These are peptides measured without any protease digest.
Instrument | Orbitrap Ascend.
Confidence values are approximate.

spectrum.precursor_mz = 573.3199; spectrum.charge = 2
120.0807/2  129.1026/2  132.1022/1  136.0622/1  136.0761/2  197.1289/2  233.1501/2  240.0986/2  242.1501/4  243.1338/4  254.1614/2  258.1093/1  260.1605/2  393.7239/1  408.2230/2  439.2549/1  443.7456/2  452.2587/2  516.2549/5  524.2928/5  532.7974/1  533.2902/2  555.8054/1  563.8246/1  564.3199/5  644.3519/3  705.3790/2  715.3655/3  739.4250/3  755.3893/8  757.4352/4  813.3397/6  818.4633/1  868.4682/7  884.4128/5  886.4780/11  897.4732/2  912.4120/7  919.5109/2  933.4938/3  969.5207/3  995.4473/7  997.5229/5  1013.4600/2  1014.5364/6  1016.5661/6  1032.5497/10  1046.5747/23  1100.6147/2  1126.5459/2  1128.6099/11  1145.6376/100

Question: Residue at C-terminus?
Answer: Leucine or isoleucine (L/I).

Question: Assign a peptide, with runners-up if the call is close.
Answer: RPFDKLEQL (prob. 0.99)

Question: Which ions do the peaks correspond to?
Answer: imm. F 120.08; y1+ 132.10; y2-H2O+ 242.15; y2-NH3+ 243.13; b2+ 254.16; y2+ 260.16; b7++ 443.75; b4+ 516.25; parent-H2O++ 564.32; b5+ 644.35; b6-H2O+ 739.43; b6+ 757.44; b7-H2O+ 868.47; b7+ 886.48; b8+ 1014.54; parent+ 1145.64

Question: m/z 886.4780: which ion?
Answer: The signal at m/z 886.4780 corresponds to b7+, namely the first 7 residues (RPFDKLE), charge 1+.

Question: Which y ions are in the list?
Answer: y1 and y2.

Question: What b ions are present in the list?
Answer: b2, b4, b5, b6, b7 and b8.